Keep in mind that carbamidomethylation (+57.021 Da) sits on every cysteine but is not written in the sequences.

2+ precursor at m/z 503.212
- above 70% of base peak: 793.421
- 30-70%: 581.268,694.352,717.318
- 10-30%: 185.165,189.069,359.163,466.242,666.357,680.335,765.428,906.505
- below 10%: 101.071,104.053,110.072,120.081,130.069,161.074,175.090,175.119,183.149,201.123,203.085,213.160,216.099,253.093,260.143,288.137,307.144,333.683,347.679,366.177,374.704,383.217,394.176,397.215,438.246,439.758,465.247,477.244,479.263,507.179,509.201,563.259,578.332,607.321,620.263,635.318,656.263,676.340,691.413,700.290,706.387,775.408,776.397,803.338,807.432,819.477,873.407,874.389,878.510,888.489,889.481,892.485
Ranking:
  MAFFDSCK (prob. 0.90)
Mods: only the fixed ones
Chemical formula: C44H64N10O13S2
Calculated monoisotopic mass: 1004.4096 Da
Bonds covered: 5 of 7
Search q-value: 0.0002
From protein: G-rich RNA sequence binding factor 1 (GRSF1, A0A8V0XM09)
Location: 143-150
Taxon: Gallus gallus
Neutral mass: 1004.409 Da
Peptide ends: one end was not made by the enzyme
Order taken from the database: M1-A2, C7-K8
What each peak is:
104.053 → imm(M)
120.081 → imm(F)
175.090 → a2
203.085 → b2
307.144 → y2
394.176 → y3
509.201 → y4
656.263 → y5
803.338 → y6

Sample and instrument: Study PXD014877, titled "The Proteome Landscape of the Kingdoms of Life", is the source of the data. Experimental condition: organism: Gallus gallus; fraction: high-pH fraction 7. Digestion was done with trypsin. Fragmentation: HCD; instrument: Q Exactive.